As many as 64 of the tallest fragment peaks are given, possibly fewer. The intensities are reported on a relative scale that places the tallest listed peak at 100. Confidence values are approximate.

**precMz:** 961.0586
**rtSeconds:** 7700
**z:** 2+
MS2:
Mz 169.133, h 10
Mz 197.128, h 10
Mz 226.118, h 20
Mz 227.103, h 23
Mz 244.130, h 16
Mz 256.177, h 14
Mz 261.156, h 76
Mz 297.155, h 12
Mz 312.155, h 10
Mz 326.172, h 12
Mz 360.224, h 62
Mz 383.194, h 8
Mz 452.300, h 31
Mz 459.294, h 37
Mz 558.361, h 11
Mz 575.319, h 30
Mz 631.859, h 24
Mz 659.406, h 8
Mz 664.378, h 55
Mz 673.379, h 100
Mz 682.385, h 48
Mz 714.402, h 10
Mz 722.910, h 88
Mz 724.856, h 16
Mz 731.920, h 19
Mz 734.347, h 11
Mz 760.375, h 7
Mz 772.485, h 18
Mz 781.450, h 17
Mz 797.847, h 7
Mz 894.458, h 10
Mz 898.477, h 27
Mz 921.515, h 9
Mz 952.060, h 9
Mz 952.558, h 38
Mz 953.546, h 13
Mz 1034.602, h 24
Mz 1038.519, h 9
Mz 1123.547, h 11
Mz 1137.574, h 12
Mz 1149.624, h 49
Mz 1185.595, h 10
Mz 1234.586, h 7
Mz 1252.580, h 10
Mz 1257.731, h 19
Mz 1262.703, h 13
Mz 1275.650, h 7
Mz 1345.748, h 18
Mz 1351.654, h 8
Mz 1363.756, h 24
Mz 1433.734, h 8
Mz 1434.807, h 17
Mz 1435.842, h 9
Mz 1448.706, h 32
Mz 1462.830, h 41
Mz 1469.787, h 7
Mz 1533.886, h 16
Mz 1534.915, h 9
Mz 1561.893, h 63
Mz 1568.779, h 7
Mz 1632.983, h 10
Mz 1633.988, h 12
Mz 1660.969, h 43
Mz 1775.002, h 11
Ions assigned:
- 261.156: y2 +NK
- 360.224: y3 +V
- 459.294: y4 +V
- 558.361: y5 +V
- 659.406: y6 +T
- 772.485: y7 +L
- 1257.731: y12
- 256.177: b2 +RV
- 452.300: b4 +PV
- 664.378: b6 +PD
- 921.515: b9 +GSL
- 1034.602: b10 +I
- 1149.624: b11 +D
- 575.319: b11++
- 1262.703: b12 +L
- 631.859: b12++
- 1363.756: b13 +T
- 682.385: b13++
- 1462.830: b14 +V
- 731.920: b14++
- 1561.893: b15 +V
- 781.450: b15++
- 1660.969: b16 +V
- 1775.002: b17 +N
- 244.130: y2-NH3
- 1345.748: b13-H2O
- 673.379: b13-H2O++
- 722.910: b14-H2O++
- 952.060: p-H2O++
- 952.558: p-NH3++
- 169.133: int(VP-CO)
- 197.128: int(VP)
- 312.155: int(VPD)
Rank 1: RVPVPDGSLIDLTVVVNK
Confidence in the match: very high
Other contenders: nothing close
PTMs: none
Chemical formula: C86H149N23O26
Monoisotopic mass: 1920.1044 Da
From protein: Glyceraldehyde-3-phosphate dehydrogenase (gap, O67161)
Residues: 233-250
Organism: Aquifex aeolicus
Observed mass: 1920.103 Da

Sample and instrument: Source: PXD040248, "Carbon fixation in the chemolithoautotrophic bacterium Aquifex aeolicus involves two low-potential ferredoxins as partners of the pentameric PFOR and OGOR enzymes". The sample under study is from Aquifex aeolicus. Experimental condition: strain: VF5; material: cells; medium: SME mineral medium with H2/CO2 and thiosulfate; time: late exponential phase; extract: soluble fraction. Proteolysis: trypsin. The spectra come from Q Exactive, and fragmentation was by HCD.